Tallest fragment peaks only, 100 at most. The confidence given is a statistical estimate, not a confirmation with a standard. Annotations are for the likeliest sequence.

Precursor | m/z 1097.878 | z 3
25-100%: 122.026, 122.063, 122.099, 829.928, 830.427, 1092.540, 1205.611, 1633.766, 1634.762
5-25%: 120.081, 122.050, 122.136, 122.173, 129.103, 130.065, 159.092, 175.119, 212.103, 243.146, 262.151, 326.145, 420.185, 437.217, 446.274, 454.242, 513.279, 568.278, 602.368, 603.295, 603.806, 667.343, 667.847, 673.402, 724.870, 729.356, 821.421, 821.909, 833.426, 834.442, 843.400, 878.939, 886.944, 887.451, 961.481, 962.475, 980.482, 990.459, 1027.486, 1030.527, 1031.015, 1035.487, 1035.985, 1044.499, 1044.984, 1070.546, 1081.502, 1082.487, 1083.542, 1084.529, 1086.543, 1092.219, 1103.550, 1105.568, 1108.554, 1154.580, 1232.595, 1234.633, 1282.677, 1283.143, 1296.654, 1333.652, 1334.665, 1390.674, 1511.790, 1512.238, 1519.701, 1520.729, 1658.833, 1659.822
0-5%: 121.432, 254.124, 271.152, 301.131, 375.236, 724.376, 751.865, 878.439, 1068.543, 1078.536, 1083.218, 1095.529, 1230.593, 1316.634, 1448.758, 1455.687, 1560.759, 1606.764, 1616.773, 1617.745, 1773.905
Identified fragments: 175.119 y1 +R, 262.151 y2 +S, 375.236 y3 +L, 446.274 y4 +A, 602.368 y6 +GV, 673.402 y7 +A, 833.426 y8 +C(cam), 961.481 y9 +Q, 1108.554 y10 +F, 1205.611 y11 +P, 667.343 y12(2+) +K, 724.376 y13(2+) +N, 1658.833 y15 +PN, 829.928 y15(2+), 886.944 y16(2+) +N, 1030.527 y18(2+) +TW, 271.152 b2 +NR, 513.279 b4 +IE, 729.356 b6 +SE, 843.400 b8 +GG, 990.459 b9 +F, 1103.550 b10 +I, 1232.595 b11 +E, 1333.652 b12 +T, 1519.701 b13 +W, 1633.766 b14 +N, 1092.540 b19(2+), 821.421 y15-NH3(2+), 878.439 y16-NH3(2+), 254.124 b2-NH3, 1086.543 b10-NH3, 1316.634 b12-NH3, 1035.487 b18-NH3(2+), 1083.542 b19-H2O(2+), 962.475 a9, 212.103 int. NP, 243.146 int. NK, 301.131 int. WN, 326.145 int. NPN, 454.242 int. PNNK, 120.081 F immonium, 159.092 W immonium, 667.847 y12(2+)+i, 830.427 y15(2+)+i, 878.939 y16-NH3(2+)+i, 887.451 y16(2+)+i, 1035.985 b18-NH3(2+)+i, 1334.665 b12+i, 1634.762 b14+i, 1659.822 y15+i
Interpretation: NRIESEGGFIETWNPNNKPFQC(cam)AGVALSR
Confidence: secure
Modified residues: carbamidomethylation on C22 | Monoisotopic mass: 3290.5891 Da | Share of listed intensity explained: 61% | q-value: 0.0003 | Order not shown by the fragments: N1-R2, I3-E4, S5-E6, P15-N16, G24-V25

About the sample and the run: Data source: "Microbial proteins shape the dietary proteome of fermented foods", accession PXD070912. The sample: material: tempeh; extract: SDS lysate, S-Trap tryptic peptides. The proteins were cleaved with trypsin. Setup: Orbitrap Exploris 480, HCD.